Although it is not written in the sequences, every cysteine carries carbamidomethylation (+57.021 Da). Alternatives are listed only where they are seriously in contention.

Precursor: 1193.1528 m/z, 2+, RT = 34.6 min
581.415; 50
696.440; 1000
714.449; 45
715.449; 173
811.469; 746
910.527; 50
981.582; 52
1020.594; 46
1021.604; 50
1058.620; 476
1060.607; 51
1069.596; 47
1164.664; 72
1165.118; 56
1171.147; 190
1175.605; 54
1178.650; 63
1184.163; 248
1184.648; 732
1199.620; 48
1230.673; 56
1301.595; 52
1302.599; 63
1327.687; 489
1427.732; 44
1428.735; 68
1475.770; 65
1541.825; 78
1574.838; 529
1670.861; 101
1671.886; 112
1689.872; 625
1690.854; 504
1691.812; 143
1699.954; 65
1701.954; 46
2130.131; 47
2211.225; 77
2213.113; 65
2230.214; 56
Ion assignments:
mz,ion
715.45,y7
1058.62,y10 +TLE
1230.67,y12 +GD
1475.77,y15 +ASS
1574.84,y16 +V
1689.87,y17 +D
2130.13,y21
581.42,b5
696.44,b6 +D
811.47,b7 +D
910.53,b8 +V
981.58,b9 +A
1327.69,b13
1428.74,b14 +T
1541.83,b15 +L
1670.86,b16 +E
1184.16,parent-H2O 2+
1184.65,parent-NH3 2+
Hits:
  RVLIVDDVASSGDTLELATALAR, probability 0.99
Mods: none; Elemental formula: C102H177N29O36; Explained intensity: 74%; Cleavages seen: 11 of 22; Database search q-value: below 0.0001; Protein: Phosphoribosyl transferase domain protein (MXAN_1075, Q1DDD8)

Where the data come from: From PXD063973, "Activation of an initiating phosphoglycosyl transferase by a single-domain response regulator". Source species: Myxococcus xanthus DK 1622. The sample: strain: DK1622 background; material: cells. Proteolysis was carried out with trypsin. Measured on Orbitrap Exploris 480 (HCD).